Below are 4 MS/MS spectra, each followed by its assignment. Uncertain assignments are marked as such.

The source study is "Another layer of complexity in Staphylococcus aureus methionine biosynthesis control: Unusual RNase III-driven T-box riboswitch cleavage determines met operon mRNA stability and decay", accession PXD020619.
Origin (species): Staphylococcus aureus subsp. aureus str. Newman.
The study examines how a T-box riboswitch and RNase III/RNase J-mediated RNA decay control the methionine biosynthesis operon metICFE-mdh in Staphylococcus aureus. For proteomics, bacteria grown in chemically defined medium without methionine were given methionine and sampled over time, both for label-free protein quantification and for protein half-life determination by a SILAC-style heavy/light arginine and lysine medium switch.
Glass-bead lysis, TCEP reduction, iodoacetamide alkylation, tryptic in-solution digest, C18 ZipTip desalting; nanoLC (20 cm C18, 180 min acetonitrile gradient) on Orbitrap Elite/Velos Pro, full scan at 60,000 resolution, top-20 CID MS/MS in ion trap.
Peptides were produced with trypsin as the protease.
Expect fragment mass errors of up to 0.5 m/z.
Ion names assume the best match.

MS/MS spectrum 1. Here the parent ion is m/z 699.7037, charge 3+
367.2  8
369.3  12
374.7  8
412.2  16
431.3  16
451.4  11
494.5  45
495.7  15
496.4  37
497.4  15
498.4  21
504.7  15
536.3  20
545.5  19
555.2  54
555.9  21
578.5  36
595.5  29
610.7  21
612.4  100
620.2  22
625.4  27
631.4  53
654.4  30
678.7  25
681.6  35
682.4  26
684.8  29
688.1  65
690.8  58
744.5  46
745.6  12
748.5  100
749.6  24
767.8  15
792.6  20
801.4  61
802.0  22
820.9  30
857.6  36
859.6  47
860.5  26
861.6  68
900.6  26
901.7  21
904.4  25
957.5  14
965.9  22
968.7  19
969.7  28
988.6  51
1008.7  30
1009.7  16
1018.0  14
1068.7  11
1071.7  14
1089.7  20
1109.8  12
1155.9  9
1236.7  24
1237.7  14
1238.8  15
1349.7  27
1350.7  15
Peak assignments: y3 at 369.3 | y7++ at 431.3 | b4 at 496.4 | b4 isotope at 497.4 | y4 at 498.4 | y8++ at 504.7 | b9-H2O++ at 536.3 | b9++ at 545.5 | y9++ at 555.2 | y5 at 612.4 | y10++ at 620.2 | b5 at 625.4 | y6 at 748.5 | y6 isotope at 749.6 | y13++ at 801.4 | y7 at 861.6 | y15-H2O++ at 900.6 | b8 at 988.6 | y8 at 1008.7 | y8 isotope at 1009.7 | b9 at 1089.7 | y9 at 1109.8 | b10 at 1236.7 | b10 isotope at 1237.7 | y10 at 1238.8 | b11 at 1349.7 | b11 isotope at 1350.7
Putative peptide: R[Label:13C(6)15N(4)]ITDEAYETFLK[Label:13C(6)15N(2)]NEIAR[Label:13C(6)15N(4)], 99%
Calculated monoisotopic mass: 2096.0897 Da
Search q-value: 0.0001
Source protein: 5-methyltetrahydropteroyltriglutamate--homocysteine methyltransferase (metE, A6QE38)
Measured neutral mass: 2096.089 Da

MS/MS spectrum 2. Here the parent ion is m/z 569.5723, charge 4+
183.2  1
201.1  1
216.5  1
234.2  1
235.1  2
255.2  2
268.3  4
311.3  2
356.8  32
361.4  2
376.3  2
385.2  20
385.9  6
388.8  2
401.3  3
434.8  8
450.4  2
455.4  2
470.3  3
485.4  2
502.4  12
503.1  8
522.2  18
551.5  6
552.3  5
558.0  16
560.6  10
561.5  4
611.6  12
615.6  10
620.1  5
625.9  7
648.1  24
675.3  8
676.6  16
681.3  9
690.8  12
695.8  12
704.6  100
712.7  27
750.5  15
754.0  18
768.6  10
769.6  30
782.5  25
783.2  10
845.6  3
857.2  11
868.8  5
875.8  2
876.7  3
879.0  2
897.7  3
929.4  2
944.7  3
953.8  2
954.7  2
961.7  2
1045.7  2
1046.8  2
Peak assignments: b2 at 235.1 | y6++ at 356.8 | y3 at 401.3 | b4 at 450.4 | y4-NH3 at 485.4 | y4 at 502.4 | y5 at 615.6 | b12++ at 648.1 | y19+++ at 681.3 | b13++ at 704.6 | y6 at 712.7 | y14++ at 750.5 | b14++ at 754.0 | y7 at 769.6 | b15++ at 782.5 | y16++ at 857.2 | y8 at 868.8 | b9-NH3 at 944.7
Putative peptide: YAQSLNVNAHPVIVGPITFVK[Label:13C(6)15N(2)], 99%
Calculated monoisotopic mass: 2274.2616 Da
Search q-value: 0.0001
Source protein: 5-methyltetrahydropteroyltriglutamate--homocysteine methyltransferase (metE, A6QE38)
Measured neutral mass: 2274.260 Da

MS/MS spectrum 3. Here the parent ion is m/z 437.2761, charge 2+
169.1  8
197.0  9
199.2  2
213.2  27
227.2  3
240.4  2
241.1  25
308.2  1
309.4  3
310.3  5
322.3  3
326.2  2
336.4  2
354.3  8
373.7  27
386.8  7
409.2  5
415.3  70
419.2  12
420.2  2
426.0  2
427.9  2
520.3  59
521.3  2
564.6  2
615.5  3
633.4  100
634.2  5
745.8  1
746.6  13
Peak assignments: a2 at 213.2 | b2 at 241.1 | y2 at 310.3 | a3 at 326.2 | b3 at 354.3 | y6++ at 373.7 | y4 at 520.3 | y4 isotope at 521.3 | b5 at 564.6 | y5-H2O at 615.5 | y5 at 633.4 | y5 isotope at 634.2 | y6 at 746.6
Putative peptide: [Delta:H(2)C(2)]-TLLPLYK, 65%
Measured neutral mass: 872.538 Da

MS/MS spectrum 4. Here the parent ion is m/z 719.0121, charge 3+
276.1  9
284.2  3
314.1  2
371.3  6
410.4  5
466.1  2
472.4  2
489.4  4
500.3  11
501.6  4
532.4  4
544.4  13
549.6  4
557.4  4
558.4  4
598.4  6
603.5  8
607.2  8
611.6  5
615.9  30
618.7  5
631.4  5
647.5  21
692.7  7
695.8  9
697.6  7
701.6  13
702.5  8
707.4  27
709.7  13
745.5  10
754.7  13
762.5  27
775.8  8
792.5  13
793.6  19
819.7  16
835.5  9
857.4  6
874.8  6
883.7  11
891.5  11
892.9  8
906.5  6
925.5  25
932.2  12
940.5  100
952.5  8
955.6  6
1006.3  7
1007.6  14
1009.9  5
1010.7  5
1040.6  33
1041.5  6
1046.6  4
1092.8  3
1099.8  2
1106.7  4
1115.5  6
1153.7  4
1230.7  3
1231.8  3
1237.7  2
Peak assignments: b2 at 276.1 | y2 at 284.2 | y3 at 371.3 | y4 at 500.3 | b9++ at 558.4 | b10++ at 615.9 | y5 at 647.5 | b11++ at 697.6 | y6-NH3 at 745.5 | b12++ at 754.7 | y6 at 762.5 | y13++ or b13-H2O++ at 819.7 | y14++ at 883.7 | b14++ at 892.9 | y7 at 925.5 | y15++ at 940.5 | y8 at 1040.6 | y8 isotope at 1041.5 | b9 at 1115.5 | y9 at 1153.7 | b10 at 1230.7 | b10 isotope at 1231.8
Putative peptide: FQNQSFK[Label:13C(6)15N(2)]NLDYDFESVR[Label:13C(6)15N(4)], 99%
Calculated monoisotopic mass: 2154.0137 Da
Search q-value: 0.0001
Source protein: 5-methyltetrahydropteroyltriglutamate--homocysteine methyltransferase (metE, A6QE38)
Measured neutral mass: 2154.014 Da